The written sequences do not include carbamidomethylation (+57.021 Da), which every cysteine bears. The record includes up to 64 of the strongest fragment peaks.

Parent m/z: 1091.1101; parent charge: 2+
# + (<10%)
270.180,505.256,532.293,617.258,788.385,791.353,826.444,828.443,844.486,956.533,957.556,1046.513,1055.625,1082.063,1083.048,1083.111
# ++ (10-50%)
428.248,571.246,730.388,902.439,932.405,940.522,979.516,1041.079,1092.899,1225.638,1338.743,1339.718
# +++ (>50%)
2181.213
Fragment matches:
788.39 y6+
902.44 y7+
1225.64 y10+
1338.74 y11+
730.39 b6+
826.44 b7-NH3+
2181.21 precursor+
Best candidate: IINFQNILPLINEQVEQR
Conf.: probable
Mods: none; Molecular formula: C98H161N27O29; Monoisotopic mass: 2180.1954 Da; Mass error: +4.7 ppm; Explained intensity: 49%; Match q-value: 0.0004; Protein: histidine kinase (Fjoh_2501, A5FGZ2); Residues: 200-217; Precursor neutral mass: 2180.206 Da

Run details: Derived from Flavobacterium johnsoniae. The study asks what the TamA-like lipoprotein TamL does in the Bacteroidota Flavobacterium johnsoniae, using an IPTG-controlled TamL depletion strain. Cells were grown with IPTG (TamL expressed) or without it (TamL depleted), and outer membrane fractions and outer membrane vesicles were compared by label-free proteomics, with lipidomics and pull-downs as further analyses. Recorded for this sample: medium: CYE medium. Proteolysis was carried out with trypsin. The measurements were made on timsTOF Pro.